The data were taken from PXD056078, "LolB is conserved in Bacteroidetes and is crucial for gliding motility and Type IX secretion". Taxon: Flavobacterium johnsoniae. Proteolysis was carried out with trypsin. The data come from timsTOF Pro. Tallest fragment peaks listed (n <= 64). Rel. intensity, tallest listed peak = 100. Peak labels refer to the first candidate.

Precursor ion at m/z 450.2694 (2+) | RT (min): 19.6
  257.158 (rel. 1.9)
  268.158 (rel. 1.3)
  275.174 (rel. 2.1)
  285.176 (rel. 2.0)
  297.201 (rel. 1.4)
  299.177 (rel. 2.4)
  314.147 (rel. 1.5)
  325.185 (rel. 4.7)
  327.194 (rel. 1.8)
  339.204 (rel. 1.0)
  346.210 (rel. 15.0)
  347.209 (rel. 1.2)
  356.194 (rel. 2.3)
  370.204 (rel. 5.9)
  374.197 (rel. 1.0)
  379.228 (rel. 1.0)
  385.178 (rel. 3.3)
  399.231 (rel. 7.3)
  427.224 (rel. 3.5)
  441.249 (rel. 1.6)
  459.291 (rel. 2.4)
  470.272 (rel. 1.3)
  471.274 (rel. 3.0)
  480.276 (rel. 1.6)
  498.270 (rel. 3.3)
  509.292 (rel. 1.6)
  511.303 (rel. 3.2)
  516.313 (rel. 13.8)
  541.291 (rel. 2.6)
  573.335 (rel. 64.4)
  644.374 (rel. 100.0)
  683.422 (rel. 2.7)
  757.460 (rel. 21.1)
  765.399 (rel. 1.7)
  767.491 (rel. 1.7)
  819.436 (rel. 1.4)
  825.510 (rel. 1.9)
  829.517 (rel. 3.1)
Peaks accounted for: y8 (644.374), y7 (573.335), y9 (757.460), y4 (346.210), y6 (516.313), y5 (459.291), y3 (275.174), b6 (441.249), y9(2+) (379.228)
Interpretation: AAIAGGIAGAK
Posterior probability: 99%
Modifications: none; Molecular formula: C39H70N12O12; Share of listed intensity explained: 76%; Precursor neutral mass: 898.524 Da